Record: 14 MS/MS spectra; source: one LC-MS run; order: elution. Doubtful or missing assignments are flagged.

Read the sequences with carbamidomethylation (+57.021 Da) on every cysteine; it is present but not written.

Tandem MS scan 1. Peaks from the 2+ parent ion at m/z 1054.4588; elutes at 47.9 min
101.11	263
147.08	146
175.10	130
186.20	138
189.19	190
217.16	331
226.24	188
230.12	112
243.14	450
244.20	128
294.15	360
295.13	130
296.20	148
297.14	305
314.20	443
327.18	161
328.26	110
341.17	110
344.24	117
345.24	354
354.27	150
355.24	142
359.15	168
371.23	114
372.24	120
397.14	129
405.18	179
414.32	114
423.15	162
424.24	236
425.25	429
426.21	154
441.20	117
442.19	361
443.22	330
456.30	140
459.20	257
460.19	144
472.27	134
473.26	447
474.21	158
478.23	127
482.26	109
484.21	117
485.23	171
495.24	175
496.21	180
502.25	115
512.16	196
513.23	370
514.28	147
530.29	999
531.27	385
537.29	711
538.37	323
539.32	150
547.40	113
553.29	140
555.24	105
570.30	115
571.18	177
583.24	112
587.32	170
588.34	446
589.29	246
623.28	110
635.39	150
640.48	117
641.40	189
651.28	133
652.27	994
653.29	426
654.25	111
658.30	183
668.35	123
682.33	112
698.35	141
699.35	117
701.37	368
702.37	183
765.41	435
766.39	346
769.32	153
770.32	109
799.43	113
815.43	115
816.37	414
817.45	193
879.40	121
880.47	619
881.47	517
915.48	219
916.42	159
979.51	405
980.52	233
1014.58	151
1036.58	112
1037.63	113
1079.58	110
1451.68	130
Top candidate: SEQNAQGADEVVDLN[+0.9840]NEM[+15.9949]K (confidence 55%) or SEQNAQGADEVVDLNN[+0.9840]EM[+15.9949]K (confidence 40%)
Peak assignments for the first candidate: 147.08 (y1); 189.19 (a2); 217.16 (b2); 294.15 (y2); 327.18 (b3-H2O); 345.24 (b3); 423.15 (y3); 441.20 (b4-H2O); 442.19 (b4-NH3); 459.20 (b4); 502.25 (a5); 513.23 (b5-NH3); 514.28 (b5-NH3 isotope); 530.29 (b5); 531.27 (b5 isotope); 537.29 (y4); 538.37 (y4 isotope); 641.40 (b6-NH3); 652.27 (y5); 653.29 (y5 isotope); 658.30 (b6); 698.35 (b7-NH3); 765.41 (y6); 769.32 (b8-NH3); 880.47 (y7); 979.51 (y8); 980.52 (y8 isotope)

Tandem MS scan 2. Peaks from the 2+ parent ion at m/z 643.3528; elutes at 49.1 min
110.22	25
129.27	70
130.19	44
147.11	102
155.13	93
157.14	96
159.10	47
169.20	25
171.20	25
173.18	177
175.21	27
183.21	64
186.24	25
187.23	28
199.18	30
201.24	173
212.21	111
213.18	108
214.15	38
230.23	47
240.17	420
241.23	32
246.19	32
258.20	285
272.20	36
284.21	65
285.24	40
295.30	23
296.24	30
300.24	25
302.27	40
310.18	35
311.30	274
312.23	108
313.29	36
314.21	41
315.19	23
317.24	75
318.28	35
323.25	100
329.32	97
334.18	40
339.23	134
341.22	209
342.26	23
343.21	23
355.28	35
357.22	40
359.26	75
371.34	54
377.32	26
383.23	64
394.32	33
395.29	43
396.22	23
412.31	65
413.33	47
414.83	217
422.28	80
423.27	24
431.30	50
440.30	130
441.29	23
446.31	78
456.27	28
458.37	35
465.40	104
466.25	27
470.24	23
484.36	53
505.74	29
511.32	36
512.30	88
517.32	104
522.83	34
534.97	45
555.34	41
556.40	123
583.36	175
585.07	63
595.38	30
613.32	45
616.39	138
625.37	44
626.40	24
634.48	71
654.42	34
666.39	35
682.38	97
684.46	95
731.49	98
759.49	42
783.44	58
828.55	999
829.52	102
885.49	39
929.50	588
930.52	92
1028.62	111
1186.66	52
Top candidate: VGTVTPN[+0.9840]VAEAVK (confidence 99%)
Peak assignments: 147.11 (y1); 157.14 (b2); 230.23 (a3); 240.17 (b3-H2O); 246.19 (y2); 258.20 (b3); 317.24 (y3); 329.32 (a4); 339.23 (b4-H2O); 357.22 (b4); 414.83 (y8++); 440.30 (b5-H2O); 446.31 (y4); 458.37 (b5); 465.40 (y9++); 517.32 (y5); 555.34 (b6); 556.40 (y11-H2O++); 616.39 (y6); 731.49 (y7); 828.55 (y8); 829.52 (y8 isotope); 929.50 (y9); 930.52 (y9 isotope); 1028.62 (y10); 1186.66 (y12)

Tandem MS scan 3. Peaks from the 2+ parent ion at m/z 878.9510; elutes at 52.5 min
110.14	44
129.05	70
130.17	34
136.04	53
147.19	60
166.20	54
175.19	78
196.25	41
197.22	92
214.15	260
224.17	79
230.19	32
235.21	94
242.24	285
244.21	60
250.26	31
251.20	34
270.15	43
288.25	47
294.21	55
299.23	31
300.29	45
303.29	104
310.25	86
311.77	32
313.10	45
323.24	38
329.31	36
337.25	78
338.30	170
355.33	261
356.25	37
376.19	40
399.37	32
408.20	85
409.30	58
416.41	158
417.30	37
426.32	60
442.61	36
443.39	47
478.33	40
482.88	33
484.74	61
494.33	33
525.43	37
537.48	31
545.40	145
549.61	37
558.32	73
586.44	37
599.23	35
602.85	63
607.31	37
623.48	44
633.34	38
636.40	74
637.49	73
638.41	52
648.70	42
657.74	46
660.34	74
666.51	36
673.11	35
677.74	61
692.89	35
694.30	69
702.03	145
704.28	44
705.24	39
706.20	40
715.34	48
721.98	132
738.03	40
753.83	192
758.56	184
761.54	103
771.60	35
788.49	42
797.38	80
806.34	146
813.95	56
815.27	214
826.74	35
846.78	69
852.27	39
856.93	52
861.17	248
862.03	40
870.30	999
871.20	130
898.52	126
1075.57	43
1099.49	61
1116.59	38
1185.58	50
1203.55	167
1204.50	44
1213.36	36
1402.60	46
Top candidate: QLIAQSW[+31.9898]HTDEIRK (confidence 90%)
Peak assignments: 110.14 (imm(H)); 147.19 (y1); 214.15 (a2); 224.17 (b2-H2O); 242.24 (b2); 303.29 (y2); 337.25 (b3-H2O); 338.30 (b3-NH3); 355.33 (b3); 356.25 (b3 isotope); 399.37 (y3-NH3); 408.20 (b4-H2O); 416.41 (y3); 417.30 (y3 isotope); 426.32 (b4); 537.48 (b5-NH3); 545.40 (y4); 623.48 (b6-H2O); 702.03 (y11++); 758.56 (y12++); 761.54 (y6); 815.27 (y13++); 870.30 (p-H2O++); 898.52 (y7); 1116.59 (y8); 1185.58 (y9-H2O); 1203.55 (y9); 1204.50 (y9 isotope)

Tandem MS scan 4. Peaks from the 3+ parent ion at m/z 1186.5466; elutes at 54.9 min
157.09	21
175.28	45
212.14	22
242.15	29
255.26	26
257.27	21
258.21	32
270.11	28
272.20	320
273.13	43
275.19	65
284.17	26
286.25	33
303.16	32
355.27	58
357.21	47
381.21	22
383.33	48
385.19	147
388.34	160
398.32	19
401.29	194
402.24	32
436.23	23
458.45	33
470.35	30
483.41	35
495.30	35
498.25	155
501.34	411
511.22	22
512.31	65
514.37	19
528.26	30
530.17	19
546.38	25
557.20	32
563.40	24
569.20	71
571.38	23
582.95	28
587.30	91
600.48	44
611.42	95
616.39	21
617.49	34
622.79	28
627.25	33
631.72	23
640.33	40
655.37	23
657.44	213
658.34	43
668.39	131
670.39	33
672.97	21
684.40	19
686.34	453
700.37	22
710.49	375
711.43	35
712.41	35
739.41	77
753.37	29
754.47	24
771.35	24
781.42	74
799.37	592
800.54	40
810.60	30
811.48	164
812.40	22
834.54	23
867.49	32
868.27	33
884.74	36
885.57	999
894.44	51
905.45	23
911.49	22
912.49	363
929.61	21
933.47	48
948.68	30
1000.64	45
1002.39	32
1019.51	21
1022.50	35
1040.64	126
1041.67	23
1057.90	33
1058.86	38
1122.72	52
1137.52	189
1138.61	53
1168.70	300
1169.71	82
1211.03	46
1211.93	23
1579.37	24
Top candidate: EVRPPAGWEDPNGTNNSDSN[+0.9840]GTPQAPRPVDEPR (confidence 95%)
Peak assignments: 157.09 (y1-H2O); 175.28 (y1); 272.20 (y2); 385.19 (b3); 401.29 (y3); 402.24 (y3 isotope); 498.25 (y4-H2O); 710.49 (y13++); 911.49 (b17++); 912.49 (y17++); 1022.50 (b9); 1137.52 (b10); 1138.61 (b10 isotope); 1211.03 (y23++)

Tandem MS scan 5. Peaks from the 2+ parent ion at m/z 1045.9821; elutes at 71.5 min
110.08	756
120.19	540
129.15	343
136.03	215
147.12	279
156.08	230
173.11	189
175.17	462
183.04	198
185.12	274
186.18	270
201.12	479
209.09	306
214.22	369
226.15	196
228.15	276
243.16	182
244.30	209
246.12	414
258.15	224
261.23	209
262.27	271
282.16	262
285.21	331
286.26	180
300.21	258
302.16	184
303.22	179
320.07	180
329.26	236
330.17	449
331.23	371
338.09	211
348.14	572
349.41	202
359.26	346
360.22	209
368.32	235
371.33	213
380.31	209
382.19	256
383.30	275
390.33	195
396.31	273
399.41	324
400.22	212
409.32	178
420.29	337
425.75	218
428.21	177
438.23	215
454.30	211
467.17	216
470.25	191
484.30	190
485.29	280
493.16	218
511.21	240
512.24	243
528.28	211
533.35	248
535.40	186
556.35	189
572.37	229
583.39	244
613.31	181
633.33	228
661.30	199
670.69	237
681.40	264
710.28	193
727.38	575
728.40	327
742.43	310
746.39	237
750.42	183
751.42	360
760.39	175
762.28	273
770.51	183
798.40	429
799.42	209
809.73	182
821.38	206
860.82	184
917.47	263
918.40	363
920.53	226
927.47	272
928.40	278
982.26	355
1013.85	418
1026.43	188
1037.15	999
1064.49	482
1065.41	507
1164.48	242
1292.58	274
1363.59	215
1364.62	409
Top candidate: EAFLEHAEVFGNYYGTSR with an M+1 precursor (confidence 55%) or EAFLEHAEVFGN[+0.9840]YYGTSR (confidence 45%)
Peak assignments for the first candidate: 110.08 (imm(H)); 120.19 (imm(F)); 136.03 (imm(Y)); 173.11 (a2); 175.17 (y1); 183.04 (b2-H2O); 201.12 (b2); 262.27 (y2); 330.17 (b3-H2O); 348.14 (b3); 420.29 (y4); 572.37 (b5-H2O); 583.39 (y5); 727.38 (b6); 728.40 (b6 isotope); 746.39 (y6); 770.51 (a7); 798.40 (b7); 799.42 (b7 isotope); 917.47 (y8); 927.47 (b8); 1026.43 (b9); 1064.49 (y9); 1292.58 (y11); 1363.59 (y12)

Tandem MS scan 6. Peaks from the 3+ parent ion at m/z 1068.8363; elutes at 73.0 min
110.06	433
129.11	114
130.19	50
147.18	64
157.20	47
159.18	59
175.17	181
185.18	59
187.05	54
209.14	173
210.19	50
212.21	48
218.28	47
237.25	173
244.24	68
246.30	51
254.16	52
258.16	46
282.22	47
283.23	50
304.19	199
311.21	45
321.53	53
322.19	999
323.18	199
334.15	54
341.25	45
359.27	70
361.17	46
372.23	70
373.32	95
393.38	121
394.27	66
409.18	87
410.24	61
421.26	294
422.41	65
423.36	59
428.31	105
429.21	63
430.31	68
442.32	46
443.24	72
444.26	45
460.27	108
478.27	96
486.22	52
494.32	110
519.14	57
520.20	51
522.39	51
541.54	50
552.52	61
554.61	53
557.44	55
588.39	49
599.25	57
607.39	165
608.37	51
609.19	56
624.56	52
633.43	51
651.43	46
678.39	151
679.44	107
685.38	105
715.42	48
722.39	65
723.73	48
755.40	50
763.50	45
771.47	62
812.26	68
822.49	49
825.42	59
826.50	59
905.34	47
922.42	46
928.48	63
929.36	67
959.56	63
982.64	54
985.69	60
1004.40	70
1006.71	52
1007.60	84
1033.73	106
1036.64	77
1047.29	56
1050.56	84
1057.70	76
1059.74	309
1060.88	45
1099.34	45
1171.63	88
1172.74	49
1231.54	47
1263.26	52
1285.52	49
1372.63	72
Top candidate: ALHVGEAPNM[+15.9949]VVCWGGHSIN[+0.9840]ENEYLYAR with an M+1 precursor (confidence 60%) or ALHVGEAPNM[+15.9949]VVCWGGHSINENEYLYAR with an M+2 precursor (confidence 15%) or ALHVGEAPNM[+15.9949]VVCWGGHSINEN[+0.9840]EYLYAR with an M+1 precursor (confidence 10%)
Peak assignments for the first candidate: 110.06 (imm(H)); 159.18 (imm(W)); 175.17 (y1); 185.18 (b2); 246.30 (y2); 304.19 (b3-H2O or b6++); 322.19 (b3); 409.18 (y3); 421.26 (b4); 422.41 (b4 isotope); 460.27 (b5-H2O); 478.27 (b5); 522.39 (y4); 607.39 (b6); 608.37 (b6 isotope); 678.39 (b7); 685.38 (y5); 928.48 (y7); 1007.60 (b19-H2O++); 1036.64 (b10); 1285.52 (y10); 1372.63 (y11)

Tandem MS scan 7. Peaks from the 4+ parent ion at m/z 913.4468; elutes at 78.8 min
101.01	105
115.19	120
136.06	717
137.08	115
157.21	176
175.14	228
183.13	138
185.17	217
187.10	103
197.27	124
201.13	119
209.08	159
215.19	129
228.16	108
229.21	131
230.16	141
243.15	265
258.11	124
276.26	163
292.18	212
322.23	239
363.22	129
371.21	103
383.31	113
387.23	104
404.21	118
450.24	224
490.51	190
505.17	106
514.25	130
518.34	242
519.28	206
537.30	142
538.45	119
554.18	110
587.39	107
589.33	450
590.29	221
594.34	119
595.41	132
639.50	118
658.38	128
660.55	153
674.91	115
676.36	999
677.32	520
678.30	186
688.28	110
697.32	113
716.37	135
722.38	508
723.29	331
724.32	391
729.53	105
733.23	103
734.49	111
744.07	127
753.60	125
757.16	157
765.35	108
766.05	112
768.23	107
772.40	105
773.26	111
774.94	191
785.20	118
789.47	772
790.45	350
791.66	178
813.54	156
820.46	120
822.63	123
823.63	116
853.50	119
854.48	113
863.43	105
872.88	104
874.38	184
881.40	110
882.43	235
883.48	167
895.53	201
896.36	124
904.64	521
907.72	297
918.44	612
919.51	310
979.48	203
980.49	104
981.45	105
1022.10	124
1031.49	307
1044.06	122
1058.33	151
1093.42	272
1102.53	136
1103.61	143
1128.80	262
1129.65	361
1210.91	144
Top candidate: AHLQSGQPCPLCGSTTHPAIAAYQALELSANQTR with an M+2 precursor (confidence 98%)
Peak assignments: 136.06 (imm(Y)); 175.14 (y1); 209.08 (b2); 276.26 (y2); 322.23 (b3); 387.23 (y3-NH3); 404.21 (y3); 450.24 (b4); 518.34 (y4); 537.30 (b5); 589.33 (y5); 590.29 (y5 isotope); 594.34 (b6); 595.41 (b11++); 658.38 (y6-H2O); 676.36 (y6); 677.32 (y6 isotope); 722.38 (b7); 772.40 (y7-NH3); 789.47 (y7); 790.45 (y7 isotope); 918.44 (y8); 919.51 (y8 isotope); 979.48 (b9); 980.49 (b9 isotope); 1031.49 (y9); 1102.53 (y10); 1128.80 (b22++)

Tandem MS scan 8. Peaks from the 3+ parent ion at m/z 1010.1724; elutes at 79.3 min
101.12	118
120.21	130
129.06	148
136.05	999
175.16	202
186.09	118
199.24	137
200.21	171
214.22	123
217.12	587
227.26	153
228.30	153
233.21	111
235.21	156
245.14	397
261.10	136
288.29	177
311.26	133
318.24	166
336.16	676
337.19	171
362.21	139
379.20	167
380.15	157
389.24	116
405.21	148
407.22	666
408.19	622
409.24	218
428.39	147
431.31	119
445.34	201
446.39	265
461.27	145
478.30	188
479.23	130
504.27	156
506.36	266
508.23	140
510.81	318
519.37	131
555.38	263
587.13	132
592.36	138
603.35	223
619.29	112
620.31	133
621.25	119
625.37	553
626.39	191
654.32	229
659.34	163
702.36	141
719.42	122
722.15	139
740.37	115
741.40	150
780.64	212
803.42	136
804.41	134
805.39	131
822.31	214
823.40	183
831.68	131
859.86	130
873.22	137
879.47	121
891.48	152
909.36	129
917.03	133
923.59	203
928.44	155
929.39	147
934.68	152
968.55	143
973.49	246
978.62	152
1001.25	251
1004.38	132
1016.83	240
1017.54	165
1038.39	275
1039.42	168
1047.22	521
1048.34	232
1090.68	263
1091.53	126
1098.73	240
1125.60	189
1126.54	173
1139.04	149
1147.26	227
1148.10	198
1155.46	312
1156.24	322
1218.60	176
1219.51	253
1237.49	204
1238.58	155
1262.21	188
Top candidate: GDYAVNVNYSVQN[+0.9840]AGEKPLEVSTFGQLK (confidence 45%) or GDYAVNVNYSVQNAGEKPLEVSTFGQLK with an M+1 precursor (confidence 40%)
Peak assignments for the first candidate: 120.21 (imm(F)); 136.05 (imm(Y)); 318.24 (b3-H2O); 336.16 (b3); 389.24 (b4-H2O); 407.22 (b4); 445.34 (y4); 506.36 (b5); 592.36 (y5); 620.31 (b6); 702.36 (b7-NH3); 719.42 (b7); 780.64 (y7); 879.47 (y8); 973.49 (y18++); 1004.38 (p-H2O+++); 1098.73 (y20++); 1155.46 (y21++); 1218.60 (y11); 1262.21 (y23++)

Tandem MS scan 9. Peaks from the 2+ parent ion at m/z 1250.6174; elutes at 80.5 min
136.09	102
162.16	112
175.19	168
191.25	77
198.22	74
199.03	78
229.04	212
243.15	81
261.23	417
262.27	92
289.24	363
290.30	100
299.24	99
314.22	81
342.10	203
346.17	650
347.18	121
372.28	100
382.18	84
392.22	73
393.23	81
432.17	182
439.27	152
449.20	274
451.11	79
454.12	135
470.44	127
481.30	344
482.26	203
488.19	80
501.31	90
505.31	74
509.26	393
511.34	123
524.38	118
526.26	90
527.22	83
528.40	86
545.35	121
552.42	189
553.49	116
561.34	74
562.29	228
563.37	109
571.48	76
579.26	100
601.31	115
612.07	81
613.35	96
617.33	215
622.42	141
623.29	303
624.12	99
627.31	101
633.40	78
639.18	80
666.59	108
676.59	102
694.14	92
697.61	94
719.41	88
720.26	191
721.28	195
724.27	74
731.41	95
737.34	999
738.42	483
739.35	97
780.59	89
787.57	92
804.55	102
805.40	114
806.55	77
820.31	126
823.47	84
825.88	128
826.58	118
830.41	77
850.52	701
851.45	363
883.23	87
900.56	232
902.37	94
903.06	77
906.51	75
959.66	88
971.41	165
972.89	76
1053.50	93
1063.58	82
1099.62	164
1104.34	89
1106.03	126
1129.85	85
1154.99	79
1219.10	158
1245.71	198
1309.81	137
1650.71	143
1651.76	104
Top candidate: [+26.0157]-VYGYNNIPDEPIQAGLIM[+15.9949]GTHR (confidence 90%)
Peak assignments: 136.09 (imm(Y)); 175.19 (y1); 261.23 (a2); 289.24 (b2); 346.17 (b3); 470.44 (y4); 481.30 (a4); 509.26 (b4); 617.33 (y5); 623.29 (b5); 624.12 (b5 isotope); 719.41 (b6-H2O); 720.26 (b6-NH3 or y13++); 737.34 (b6); 738.42 (b6 isotope); 850.52 (b7); 851.45 (b7 isotope); 900.56 (y8); 971.41 (y9); 1099.62 (y10); 1309.81 (y12)

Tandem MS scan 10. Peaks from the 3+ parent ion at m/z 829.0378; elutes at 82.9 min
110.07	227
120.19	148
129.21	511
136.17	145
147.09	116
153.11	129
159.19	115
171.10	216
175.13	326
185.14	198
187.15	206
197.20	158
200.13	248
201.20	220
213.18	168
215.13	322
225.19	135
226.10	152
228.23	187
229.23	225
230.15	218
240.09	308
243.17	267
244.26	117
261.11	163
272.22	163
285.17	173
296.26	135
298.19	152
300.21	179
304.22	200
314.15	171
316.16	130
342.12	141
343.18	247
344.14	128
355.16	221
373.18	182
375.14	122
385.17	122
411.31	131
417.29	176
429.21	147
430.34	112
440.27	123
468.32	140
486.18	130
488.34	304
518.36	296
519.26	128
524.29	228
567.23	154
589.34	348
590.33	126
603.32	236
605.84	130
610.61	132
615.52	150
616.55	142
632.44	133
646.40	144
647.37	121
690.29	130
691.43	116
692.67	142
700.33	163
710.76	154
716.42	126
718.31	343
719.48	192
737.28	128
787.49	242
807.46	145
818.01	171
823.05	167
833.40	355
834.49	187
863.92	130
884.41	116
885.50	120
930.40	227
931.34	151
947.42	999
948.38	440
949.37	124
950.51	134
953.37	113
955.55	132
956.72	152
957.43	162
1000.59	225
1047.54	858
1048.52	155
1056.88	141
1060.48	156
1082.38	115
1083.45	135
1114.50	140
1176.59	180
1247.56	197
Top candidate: MNEQDVYLISNESGADKCPEGK with an M+1 precursor (confidence 98%)
Peak assignments: 129.21 (y1-H2O); 136.17 (imm(Y)); 147.09 (y1); 187.15 (y2-NH3); 316.16 (y3-NH3); 375.14 (b3); 486.18 (b4-NH3); 589.34 (y11++); 646.40 (y12++); 700.33 (y6-H2O or b6-NH3); 718.31 (y6); 719.48 (y6 isotope); 823.05 (p-H2O+++); 833.40 (y7); 834.49 (y7 isotope)

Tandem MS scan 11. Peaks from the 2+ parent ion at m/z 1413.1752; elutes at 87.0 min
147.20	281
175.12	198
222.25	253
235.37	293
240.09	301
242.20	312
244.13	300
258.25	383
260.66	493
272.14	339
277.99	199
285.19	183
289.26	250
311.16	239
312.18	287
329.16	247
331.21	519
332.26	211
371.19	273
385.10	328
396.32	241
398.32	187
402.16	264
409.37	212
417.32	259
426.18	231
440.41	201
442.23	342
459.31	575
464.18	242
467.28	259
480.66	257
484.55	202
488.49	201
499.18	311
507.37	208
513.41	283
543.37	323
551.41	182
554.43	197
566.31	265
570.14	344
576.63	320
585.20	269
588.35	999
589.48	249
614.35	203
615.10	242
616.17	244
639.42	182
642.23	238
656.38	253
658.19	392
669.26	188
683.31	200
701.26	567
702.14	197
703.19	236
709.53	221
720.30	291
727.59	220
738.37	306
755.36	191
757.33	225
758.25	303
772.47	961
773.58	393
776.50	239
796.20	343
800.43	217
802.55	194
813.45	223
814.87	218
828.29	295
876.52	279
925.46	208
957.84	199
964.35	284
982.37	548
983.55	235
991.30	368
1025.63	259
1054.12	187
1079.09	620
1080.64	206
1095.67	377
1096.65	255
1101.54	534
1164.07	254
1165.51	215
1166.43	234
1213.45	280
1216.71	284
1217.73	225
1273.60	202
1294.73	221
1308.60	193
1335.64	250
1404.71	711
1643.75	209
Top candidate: QCIDDAAAHLSAVAQGDDVDAIEQAIK with an M+1 precursor (confidence 99%)
Peak assignments: 147.20 (y1); 242.20 (y2-H2O); 272.14 (b2-NH3); 289.26 (b2); 331.21 (y3); 385.10 (b3-NH3); 402.16 (b3); 442.23 (y4-NH3); 459.31 (y4); 499.18 (b4-H2O); 588.35 (y5); 589.48 (y5 isotope); 701.26 (y13++ or y6); 703.19 (b6); 757.33 (b7-NH3); 772.47 (y7); 773.58 (y7 isotope); 776.50 (b15++); 828.29 (b8-NH3); 964.35 (b9-H2O); 982.37 (b9); 983.55 (b9 isotope); 1095.67 (b10); 1096.65 (b10 isotope); 1101.54 (y10); 1165.51 (b11-NH3); 1216.71 (y11); 1217.73 (y11 isotope); 1273.60 (y12); 1335.64 (b13-NH3)

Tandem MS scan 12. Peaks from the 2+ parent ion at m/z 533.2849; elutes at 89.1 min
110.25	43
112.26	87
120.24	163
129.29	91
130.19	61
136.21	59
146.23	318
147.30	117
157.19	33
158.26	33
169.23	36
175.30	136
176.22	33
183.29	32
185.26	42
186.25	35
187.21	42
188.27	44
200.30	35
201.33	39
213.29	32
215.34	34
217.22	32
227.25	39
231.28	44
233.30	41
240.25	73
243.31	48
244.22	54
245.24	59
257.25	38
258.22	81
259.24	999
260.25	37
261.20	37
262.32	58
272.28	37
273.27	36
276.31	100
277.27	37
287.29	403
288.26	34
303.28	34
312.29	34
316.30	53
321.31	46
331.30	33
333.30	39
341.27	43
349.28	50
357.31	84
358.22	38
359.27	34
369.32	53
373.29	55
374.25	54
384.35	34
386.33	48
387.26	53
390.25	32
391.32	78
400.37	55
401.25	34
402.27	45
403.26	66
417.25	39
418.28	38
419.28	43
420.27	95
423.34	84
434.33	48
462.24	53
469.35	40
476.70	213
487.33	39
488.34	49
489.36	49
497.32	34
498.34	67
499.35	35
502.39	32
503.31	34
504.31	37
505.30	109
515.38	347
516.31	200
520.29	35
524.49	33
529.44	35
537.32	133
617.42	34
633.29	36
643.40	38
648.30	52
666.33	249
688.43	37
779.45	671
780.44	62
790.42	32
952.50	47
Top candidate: no reliable match

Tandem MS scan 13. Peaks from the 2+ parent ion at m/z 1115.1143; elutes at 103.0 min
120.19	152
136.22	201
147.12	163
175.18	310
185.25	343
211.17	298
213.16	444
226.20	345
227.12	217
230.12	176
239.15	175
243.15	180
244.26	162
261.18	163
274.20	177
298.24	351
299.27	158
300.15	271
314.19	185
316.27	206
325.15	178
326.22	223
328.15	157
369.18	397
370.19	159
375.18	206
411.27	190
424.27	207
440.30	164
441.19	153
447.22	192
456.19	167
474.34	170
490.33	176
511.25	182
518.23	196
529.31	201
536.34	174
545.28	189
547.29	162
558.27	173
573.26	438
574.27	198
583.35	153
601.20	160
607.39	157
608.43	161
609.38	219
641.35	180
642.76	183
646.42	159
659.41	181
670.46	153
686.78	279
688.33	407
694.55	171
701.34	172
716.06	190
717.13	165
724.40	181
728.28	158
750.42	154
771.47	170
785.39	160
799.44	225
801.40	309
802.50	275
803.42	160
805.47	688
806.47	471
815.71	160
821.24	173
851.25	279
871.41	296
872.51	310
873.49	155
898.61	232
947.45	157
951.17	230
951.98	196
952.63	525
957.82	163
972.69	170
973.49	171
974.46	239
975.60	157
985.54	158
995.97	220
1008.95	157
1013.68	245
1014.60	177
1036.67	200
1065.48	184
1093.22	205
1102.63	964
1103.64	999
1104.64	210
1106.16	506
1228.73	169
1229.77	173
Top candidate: VLLPMSSAVDIPTVPAELFTK with an M+1 precursor (confidence 99%)
Peak assignments: 120.19 (imm(F)); 147.12 (y1); 185.25 (a2); 213.16 (b2); 230.12 (y2-H2O); 298.24 (a3); 326.22 (b3); 490.33 (y4-H2O); 536.34 (b5-H2O); 608.43 (y11++); 641.35 (b6); 728.28 (b7); 771.47 (a8); 799.44 (b8); 805.47 (y7); 898.61 (b9); 1102.63 (y10)

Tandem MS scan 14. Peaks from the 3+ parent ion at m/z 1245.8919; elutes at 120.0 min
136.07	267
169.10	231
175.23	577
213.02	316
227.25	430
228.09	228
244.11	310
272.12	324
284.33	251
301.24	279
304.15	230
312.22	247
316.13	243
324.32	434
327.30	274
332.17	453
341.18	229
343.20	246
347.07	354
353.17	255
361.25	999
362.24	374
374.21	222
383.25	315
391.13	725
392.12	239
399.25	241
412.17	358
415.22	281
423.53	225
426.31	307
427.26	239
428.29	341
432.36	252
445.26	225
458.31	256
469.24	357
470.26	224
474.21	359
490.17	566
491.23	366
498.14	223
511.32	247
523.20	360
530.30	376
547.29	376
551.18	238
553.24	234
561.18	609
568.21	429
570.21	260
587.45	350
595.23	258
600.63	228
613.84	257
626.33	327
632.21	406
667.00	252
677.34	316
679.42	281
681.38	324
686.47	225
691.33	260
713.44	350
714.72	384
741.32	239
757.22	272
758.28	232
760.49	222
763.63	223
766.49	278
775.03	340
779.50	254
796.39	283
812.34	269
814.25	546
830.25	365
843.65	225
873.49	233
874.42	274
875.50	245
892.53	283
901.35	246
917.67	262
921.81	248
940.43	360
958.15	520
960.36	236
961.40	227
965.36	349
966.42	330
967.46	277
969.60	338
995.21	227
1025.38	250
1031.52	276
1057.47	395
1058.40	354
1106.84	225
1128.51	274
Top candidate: DQM[+15.9949]VGPWQIPVANCAVTTASLDSYYGEAMAMGER with an M+1 precursor (confidence 80%)
Peak assignments: 136.07 (imm(Y)); 175.23 (y1); 244.11 (b2); 304.15 (y2); 343.20 (y3-H2O); 361.25 (y3); 391.13 (b3); 392.12 (b3 isotope); 490.17 (b4); 547.29 (b5); 812.34 (b7-H2O); 830.25 (b7); 1128.51 (b21++)

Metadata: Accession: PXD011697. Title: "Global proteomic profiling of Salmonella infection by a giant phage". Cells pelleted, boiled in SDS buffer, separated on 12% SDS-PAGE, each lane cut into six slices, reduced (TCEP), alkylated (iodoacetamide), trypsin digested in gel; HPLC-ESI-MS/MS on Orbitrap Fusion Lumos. Sample details: organism: Salmonella enterica serovar Typhimurium; material: cells; medium: M9CA medium with glucose. Digested with trypsin. MS/MS acquired on Orbitrap Fusion Lumos. The fragment scans are low resolution (about ±0.5 m/z).